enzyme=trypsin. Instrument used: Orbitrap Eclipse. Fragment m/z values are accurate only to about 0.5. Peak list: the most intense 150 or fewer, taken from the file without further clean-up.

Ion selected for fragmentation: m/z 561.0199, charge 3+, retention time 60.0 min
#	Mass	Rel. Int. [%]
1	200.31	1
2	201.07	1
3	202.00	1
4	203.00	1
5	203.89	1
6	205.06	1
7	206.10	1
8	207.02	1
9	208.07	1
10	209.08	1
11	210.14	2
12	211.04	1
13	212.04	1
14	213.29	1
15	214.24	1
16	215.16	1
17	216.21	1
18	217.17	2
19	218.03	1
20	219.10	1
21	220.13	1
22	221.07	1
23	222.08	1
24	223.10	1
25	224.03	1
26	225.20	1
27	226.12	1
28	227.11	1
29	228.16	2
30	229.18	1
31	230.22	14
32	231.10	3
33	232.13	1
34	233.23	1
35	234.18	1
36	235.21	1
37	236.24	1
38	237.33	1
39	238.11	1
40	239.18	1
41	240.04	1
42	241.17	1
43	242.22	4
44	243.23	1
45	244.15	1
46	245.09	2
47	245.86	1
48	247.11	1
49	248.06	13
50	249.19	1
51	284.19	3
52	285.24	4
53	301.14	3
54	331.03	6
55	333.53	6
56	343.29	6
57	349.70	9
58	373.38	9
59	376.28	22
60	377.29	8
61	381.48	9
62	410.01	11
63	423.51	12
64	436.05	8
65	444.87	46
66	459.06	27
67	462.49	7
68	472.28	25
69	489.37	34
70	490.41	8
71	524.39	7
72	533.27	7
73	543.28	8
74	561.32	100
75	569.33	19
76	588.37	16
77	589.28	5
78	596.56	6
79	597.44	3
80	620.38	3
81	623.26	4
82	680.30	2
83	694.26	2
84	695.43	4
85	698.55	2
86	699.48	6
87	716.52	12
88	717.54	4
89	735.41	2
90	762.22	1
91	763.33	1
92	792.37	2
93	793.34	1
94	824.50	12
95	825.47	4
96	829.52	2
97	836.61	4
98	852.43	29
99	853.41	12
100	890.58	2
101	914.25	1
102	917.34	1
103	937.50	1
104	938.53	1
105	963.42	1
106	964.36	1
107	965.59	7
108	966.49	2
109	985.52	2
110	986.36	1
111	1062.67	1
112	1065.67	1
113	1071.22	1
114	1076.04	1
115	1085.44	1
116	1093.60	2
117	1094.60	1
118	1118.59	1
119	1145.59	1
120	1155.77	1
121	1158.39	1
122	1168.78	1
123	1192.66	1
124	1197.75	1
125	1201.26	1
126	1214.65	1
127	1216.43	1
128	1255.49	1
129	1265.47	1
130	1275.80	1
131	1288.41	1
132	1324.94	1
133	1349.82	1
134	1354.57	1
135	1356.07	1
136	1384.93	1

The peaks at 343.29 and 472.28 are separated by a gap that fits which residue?
The gap comes to 128.99. The residue that fits is glutamate (E), residue mass 129.04.

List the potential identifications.
(tmt)-LEPPWIQVLK(tmt) (99%)

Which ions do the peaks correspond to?
| m/z | ion |
|---|---|
| 376.28 | y1 |
| 489.37 | y2 |
| 588.37 | y3 |
| 716.52 | y4 |
| 829.52 | y5 |
| 343.29 | b1 |
| 472.28 | b2 |
| 569.33 | b3 |
| 285.24 | b3^2 |
| 852.43 | b5 |
| 965.59 | b6 |
| 1093.60 | b7 |
| 698.55 | y4-H2O |
| 699.48 | y4-NH3 |
| 377.29 | y1 M+1 |
| 490.41 | y2 M+1 |
| 589.28 | y3 M+1 |
| 717.54 | y4 M+1 |
| 853.41 | b5 M+1 |
| 966.49 | b6 M+1 |
| 1094.60 | b7 M+1 |

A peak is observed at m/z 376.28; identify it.
m/z 376.28 is y1: the last residue (K), charge 1+.

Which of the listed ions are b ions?
b1, b2, b3, b5, b6 and b7.

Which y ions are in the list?
y1, y2, y3, y4 and y5.

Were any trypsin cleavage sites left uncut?
None present.